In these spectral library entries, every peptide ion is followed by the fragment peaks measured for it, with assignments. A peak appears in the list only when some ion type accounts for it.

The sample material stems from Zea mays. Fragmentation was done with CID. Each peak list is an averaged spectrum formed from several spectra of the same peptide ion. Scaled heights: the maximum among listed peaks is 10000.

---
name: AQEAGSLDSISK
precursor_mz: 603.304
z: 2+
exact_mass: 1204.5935
ms2:
  200.098: 613  # b2
  234.140: 692  # y2
  312.113: 750  # b3-NH3
  329.139: 2260  # b3
  383.148: 489  # b4-NH3
  400.178: 705  # b4
  434.254: 1038  # y4
  549.279: 1689  # y5
  558.771: 1135  # y11-H2O 2+
  567.778: 788  # y11 2+
  594.292: 650  # p-H2O 2+
  594.782: 1421  # p-NH3 2+
  662.362: 1514  # y6
  749.393: 1882  # y7
  788.405: 452  # y8-H2O
  806.413: 7451  # y8
  859.435: 403  # y9-H2O
  877.450: 7173  # y9
  988.481: 1429  # y10-H2O
  1006.491: 10000  # y10
  1117.522: 1209  # y11-NH3
P(correct): 0.99